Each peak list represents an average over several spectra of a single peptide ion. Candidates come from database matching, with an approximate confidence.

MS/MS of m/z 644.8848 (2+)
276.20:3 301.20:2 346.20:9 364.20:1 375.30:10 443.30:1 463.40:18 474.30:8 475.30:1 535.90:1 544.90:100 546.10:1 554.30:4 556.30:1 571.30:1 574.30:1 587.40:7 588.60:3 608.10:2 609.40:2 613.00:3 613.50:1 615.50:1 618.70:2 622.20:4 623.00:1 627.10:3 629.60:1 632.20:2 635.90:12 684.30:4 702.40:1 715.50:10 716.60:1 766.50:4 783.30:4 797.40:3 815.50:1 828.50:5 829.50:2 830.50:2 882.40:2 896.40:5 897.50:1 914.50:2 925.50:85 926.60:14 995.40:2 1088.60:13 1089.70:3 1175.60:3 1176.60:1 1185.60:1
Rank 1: ISYPIQLVVTR
Estimated confidence: 0.99
Lower-ranked matches: n/a
Bond coverage: 9 of 10; Source protein: Heat shock protein 90 homolog (swo1, P41887); Position in protein: 202-212; Order taken from the database: T10-R11
Explained peaks: y2 = 276.20 | b3-H2O = 346.20 | y3 = 375.30 | y8++ = 463.40 | y4 = 474.30 | y4 iso1 = 475.30 | y9++ = 544.90 | b5 = 574.30 | y5 = 587.40 | y5 iso1 = 588.60 | precursor-H2O++ = 635.90 | b6-H2O = 684.30 | b6 = 702.40 | y6 = 715.50 | y6 iso1 = 716.60 | b7-H2O = 797.40 | b7 = 815.50 | y7 = 828.50 | y7 iso1 = 829.50 | b8-H2O = 896.40 | b8 = 914.50 | y8 = 925.50 | y8 iso1 = 926.60 | y9 = 1088.60 | y9 iso1 = 1089.70 | y10 = 1175.60 | y10 iso1 = 1176.60

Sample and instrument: Sample from Schizosaccharomyces pombe. The method of fragmentation was CID. Fragment tolerance: 0.5 m/z.